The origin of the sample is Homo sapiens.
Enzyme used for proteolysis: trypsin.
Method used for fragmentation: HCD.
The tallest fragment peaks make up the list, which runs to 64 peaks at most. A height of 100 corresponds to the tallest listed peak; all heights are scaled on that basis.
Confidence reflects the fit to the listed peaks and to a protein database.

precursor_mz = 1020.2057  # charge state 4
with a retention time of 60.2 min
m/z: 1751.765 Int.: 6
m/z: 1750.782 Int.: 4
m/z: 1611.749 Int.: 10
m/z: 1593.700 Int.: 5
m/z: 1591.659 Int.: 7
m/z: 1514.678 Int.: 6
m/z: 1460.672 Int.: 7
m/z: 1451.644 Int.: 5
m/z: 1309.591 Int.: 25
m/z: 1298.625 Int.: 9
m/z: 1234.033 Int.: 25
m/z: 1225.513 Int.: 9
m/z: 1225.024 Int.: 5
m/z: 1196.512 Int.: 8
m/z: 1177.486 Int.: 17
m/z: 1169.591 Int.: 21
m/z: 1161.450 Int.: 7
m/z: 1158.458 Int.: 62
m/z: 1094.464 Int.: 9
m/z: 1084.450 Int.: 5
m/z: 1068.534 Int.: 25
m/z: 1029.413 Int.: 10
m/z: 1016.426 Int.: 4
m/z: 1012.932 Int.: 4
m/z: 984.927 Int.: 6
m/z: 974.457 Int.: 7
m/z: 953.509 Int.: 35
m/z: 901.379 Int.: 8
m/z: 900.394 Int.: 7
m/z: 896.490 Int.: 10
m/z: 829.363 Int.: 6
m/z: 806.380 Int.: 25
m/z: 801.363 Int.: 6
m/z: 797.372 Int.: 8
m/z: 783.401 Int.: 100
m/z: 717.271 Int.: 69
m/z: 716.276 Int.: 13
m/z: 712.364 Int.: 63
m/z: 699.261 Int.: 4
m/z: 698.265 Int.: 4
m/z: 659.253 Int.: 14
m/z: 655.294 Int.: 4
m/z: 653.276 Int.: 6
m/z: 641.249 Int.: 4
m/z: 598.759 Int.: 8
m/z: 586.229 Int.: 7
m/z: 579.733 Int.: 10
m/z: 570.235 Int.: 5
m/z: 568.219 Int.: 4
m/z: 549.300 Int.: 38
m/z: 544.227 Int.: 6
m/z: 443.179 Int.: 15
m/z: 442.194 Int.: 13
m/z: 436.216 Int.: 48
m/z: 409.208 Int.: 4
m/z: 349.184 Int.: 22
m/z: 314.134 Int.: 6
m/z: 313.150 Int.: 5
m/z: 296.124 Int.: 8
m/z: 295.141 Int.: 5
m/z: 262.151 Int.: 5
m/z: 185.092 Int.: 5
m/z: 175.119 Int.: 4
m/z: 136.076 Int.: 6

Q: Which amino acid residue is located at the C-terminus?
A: R, arginine.

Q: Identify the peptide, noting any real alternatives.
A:
#1 HM(ox)DSVMPSQEPPVDDKNEDADLPSEETDGIAYISSSR (probable)

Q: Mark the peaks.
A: Imm-Y at 136.076 | y1 at 175.119 | int(PS) at 185.092 | y2 at 262.151 | int(PSQ-H2O) at 295.141 | int(PSE-H2O) at 296.124 | int(PSQ) at 313.150 | int(PSE) at 314.134 | y3 at 349.184 | int(PPVD) at 409.208 | y4 at 436.216 | int(PSQE) at 442.194 | int(PSEE) at 443.179 | int(PSEET) at 544.227 | y5 at 549.300 | b5-H2O at 568.219 | b10^2 at 579.733 | b5 at 586.229 | b6-CH4SO at 653.276 | int(PSEETD) at 659.253 | b6-H2O at 699.261 | y6 at 712.364 | b6 at 717.271 | y7 at 783.401 | y15-H2O^2 at 797.372 | y15^2 at 806.380 | y8 at 896.490 | y9 at 953.509 | b9 at 1029.413 | y10 at 1068.534 | b19^2 at 1084.450 | b10-CH4SO at 1094.464 | b10 at 1158.458 | y11 at 1169.591 | b21^2 at 1177.486 | b22-H2O^2 at 1225.024 | b22-NH3^2 at 1225.513 | b22^2 at 1234.033 | y12 at 1298.625 | b13 at 1451.644 | y27^2 at 1460.672 | b29^2 at 1591.659 | y15 at 1611.749

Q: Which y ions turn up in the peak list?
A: y1, y2, y3, y4, y5, y6, y7, y8, y9, y10, y11, y12, y15 and y27.

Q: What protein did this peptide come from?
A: Protein kinase C zeta type (PRKCZ, Q05513), residues 183 to 219.

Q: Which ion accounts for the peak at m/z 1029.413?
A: The ion b9 accounts for m/z 1029.413: the first 9 residues (HMDSVMPSQ), charge 1+.

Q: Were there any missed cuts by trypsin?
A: Missed after K16; count 1.